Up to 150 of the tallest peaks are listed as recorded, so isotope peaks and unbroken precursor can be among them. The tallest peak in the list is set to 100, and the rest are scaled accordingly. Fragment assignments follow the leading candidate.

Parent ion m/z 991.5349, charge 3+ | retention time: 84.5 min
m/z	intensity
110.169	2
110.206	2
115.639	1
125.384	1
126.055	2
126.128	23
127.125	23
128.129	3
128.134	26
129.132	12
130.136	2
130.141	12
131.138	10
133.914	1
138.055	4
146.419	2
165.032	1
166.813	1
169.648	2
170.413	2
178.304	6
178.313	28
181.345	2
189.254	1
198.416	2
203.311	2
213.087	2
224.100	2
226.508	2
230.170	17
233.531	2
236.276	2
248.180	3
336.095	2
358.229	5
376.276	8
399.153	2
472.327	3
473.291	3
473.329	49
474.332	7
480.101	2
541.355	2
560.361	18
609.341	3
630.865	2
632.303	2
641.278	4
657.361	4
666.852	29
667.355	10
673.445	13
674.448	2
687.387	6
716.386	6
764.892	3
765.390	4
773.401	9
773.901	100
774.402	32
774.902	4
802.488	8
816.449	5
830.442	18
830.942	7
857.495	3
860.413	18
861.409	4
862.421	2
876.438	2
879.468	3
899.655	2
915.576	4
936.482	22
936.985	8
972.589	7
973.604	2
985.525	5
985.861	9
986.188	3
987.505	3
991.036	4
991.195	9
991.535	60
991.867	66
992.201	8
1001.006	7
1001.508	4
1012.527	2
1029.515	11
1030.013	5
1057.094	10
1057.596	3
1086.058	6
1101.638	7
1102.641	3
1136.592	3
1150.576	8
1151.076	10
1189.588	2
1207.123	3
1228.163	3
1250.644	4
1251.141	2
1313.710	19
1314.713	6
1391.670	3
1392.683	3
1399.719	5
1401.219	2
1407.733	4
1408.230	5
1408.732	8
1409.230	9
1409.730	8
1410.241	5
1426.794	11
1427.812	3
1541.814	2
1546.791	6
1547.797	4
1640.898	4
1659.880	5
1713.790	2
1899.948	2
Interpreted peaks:
376.276 y1 +K[TMT6plex]
473.329 y2 +P
560.361 y3 +S
673.445 y4 +L
802.488 y5 +E
915.576 y6 +L
972.589 y7 +G
1101.638 y8 +E
1313.710 y10 +PD
657.361 y10 2+
1426.794 y11 +L
1541.814 y12 +D
1640.898 y13 +V
1057.094 y15 2+ +K[TMT6plex]D
1228.163 y18 2+ +NLD
358.229 b1 +[TMT6plex]-Q
632.303 b3 +C[Carbamidomethyl]N
860.413 b5 +LD
609.341 b6 2+ +K[TMT6plex]
666.852 b7 2+ +D
716.386 b8 2+ +V
1546.791 b9 +D
773.901 b9 2+
1659.880 b10 +L
830.442 b10 2+
936.482 b12 2+ +PD
1001.006 b13 2+ +E
1029.515 b14 2+ +G
1086.058 b15 2+ +L
1150.576 b16 2+ +E
1207.123 b17 2+ +L
1250.644 b18 2+ +S
764.892 b9-H2O 2+
765.390 b9-NH3 2+
985.525 prec-H2O 3+
991.535 prec 3+
213.087 int(PD)
399.153 int(PDEG)
473.291 int(DK[TMT6plex])
641.278 int(PDEGLE)
687.387 int(DK[TMT6plex]DV)
230.170 tag ion
126.128 reporter
127.125 reporter
128.129 reporter
128.134 reporter
129.132 reporter
130.136 reporter
130.141 reporter
131.138 reporter
474.332 y2 M+1
667.355 b7 2+ M+1
674.448 y4 M+1
774.402 b9 2+ M+1
774.902 b9 2+ M+2
830.942 b10 2+ M+1
861.409 b5 M+1
936.985 b12 2+ M+1
985.861 prec-H2O 3+ M+1
986.188 prec-H2O 3+ M+2
991.867 prec 3+ M+1
992.201 prec 3+ M+2
1001.508 b13 2+ M+1
1030.013 b14 2+ M+1
1057.596 y15 2+ M+1
1102.641 y8 M+1
1151.076 b16 2+ M+1
1251.141 b18 2+ M+1
1314.713 y10 M+1
1547.797 b9 M+1
Best candidate: [TMT6plex]-QC[Carbamidomethyl]NLDK[TMT6plex]DVDLPDEGLELSPK[TMT6plex] - 99%
PTMs: a TMT 6/10/11-plex tag on the N-terminus, carbamidomethylation on C2, a TMT 6/10/11-plex tag on K6 and a TMT 6/10/11-plex tag on K20
Molecular formula: C120[13C]12H217N28[15N]3O43S
Precursor mass error: +1.6 ppm
Backbone bonds with an ion: 17 of 19
Observed mass: 2971.583 Da

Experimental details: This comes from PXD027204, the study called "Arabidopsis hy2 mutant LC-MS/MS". The sample was taken from Arabidopsis thaliana. Sample details: strain: Col-4; material: seedlings; genotype: wild type; medium: half-strength Murashige and Skoog, 1% sucrose, agar; fraction: 5. The peptides result from digestion with trypsin. Spectra from Orbitrap Fusion Lumos, fragmentation method HCD.